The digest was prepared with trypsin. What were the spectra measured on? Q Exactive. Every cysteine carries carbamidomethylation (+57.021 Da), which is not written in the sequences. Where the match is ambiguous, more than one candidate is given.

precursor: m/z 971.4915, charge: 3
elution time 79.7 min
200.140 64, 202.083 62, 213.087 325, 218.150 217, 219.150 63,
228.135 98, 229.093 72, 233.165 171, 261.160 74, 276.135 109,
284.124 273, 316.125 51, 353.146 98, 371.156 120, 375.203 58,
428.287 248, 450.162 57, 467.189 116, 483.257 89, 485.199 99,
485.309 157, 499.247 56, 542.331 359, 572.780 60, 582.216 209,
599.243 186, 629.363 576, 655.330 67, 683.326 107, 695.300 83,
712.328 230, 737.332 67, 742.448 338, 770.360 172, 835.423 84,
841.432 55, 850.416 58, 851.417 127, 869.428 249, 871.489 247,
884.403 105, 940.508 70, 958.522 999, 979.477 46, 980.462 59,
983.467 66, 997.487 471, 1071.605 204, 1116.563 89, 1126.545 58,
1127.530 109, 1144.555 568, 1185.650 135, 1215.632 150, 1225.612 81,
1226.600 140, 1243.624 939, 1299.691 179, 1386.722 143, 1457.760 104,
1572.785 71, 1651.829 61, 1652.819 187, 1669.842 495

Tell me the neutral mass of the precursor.
M = (m/z − 1.00728) × 3 = 2911.453 Da.

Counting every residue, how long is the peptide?
A total of 28 residues.

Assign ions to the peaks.
218.150 [y(2) +AK], 428.287 [y(4) +PL], 485.309 [y(5) +G], 542.331 [y(6) +G], 629.363 [y(7) +S], 742.448 [y(8) +L], 871.489 [y(9) +E], 958.522 [y(10) +S], 1071.605 [y(11) +L], 1185.650 [y(12) +N], 1299.691 [y(13) +N], 1386.722 [y(14) +S], 1457.760 [y(15) +A], 1572.785 [y(16) +D], 1669.842 [y(17) +P], 835.423 [y(17)++], 261.160 [b(2) +FL], 375.203 [b(3) +N], 683.326 [b(6) +NGH], 770.360 [b(7) +S], 869.428 [b(8) +V], 997.487 [b(9) +Q], 499.247 [b(9)++], 1144.555 [b(10) +F], 572.780 [b(10)++], 1243.624 [b(11) +V], 200.140 [y(2)-H2O], 940.508 [y(10)-H2O], 1651.829 [y(17)-H2O], 1652.819 [y(17)-NH3], 851.417 [b(8)-H2O], 979.477 [b(9)-H2O], 980.462 [b(9)-NH3], 1126.545 [b(10)-H2O], 1127.530 [b(10)-NH3], 1225.612 [b(11)-H2O], 1226.600 [b(11)-NH3], 233.165 [a(2)], 655.330 [a(6)], 841.432 [a(8)], 1116.563 [a(10)], 1215.632 [a(11)], 202.083 [internal SN], 213.087 [internal PD], 228.135 [internal LN], 229.093 [internal NN], 276.135 [internal QF], 284.124 [internal PDA], 316.125 [internal SNN], 371.156 [internal PDAS], 485.199 [internal PDASN], 599.243 [internal PDASNN]

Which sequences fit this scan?
FLNNGHSVQFVPDASNNLSELSGGPLAK [0.99]

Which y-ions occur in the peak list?
y2, y4, y5, y6, y7, y8, y9, y10, y11, y12, y13, y14, y15, y16 and y17.

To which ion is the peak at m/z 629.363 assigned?
The ion at m/z 629.363 is y(7), corresponding to the last 7 residues (SGGPLAK), charge 1+.